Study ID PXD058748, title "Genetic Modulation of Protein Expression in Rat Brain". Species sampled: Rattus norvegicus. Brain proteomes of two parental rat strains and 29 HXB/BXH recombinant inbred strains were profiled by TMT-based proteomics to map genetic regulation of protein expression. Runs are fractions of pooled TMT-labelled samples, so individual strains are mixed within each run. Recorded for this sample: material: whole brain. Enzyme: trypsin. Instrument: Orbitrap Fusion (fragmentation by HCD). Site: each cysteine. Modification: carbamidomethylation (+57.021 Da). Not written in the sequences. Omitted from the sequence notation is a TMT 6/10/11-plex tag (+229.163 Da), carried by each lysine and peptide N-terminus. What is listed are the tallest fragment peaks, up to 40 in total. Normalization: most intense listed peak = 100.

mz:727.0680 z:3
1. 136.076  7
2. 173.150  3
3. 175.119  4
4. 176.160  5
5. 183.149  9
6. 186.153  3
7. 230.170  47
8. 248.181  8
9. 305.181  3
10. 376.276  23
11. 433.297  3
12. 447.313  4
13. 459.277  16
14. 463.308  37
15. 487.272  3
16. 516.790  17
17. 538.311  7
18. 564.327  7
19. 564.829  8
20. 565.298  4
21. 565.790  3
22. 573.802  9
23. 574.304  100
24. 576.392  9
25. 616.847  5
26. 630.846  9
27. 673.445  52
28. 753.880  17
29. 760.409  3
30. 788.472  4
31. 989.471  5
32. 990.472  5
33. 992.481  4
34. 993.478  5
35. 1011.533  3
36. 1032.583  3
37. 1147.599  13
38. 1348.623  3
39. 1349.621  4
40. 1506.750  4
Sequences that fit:
- TKNDDDIMDPISK (confident)
Modified residues: only the fixed ones; Monoisotopic mass: 2178.1811 Da; Cleavages seen: 9 of 12; Source protein: SMEK homolog 1 (Ppp4r3a, A0A8I6AS21); Organism: Rattus norvegicus; Measured neutral mass: 2178.182 Da; Order taken from the database: T1-D4
Peak annotations: 376.276 is y1, 463.308 is y2, 576.392 is y3, 673.445 is y4, 788.472 is y5, 459.277 is b4^2, 516.790 is b5^2, 1147.599 is b6, 574.304 is b6^2, 630.846 is b7^2, 1506.750 is b9, 753.880 is b9^2, 565.298 is b6-H2O^2, 565.790 is b6-NH3^2, 230.170 is intact tag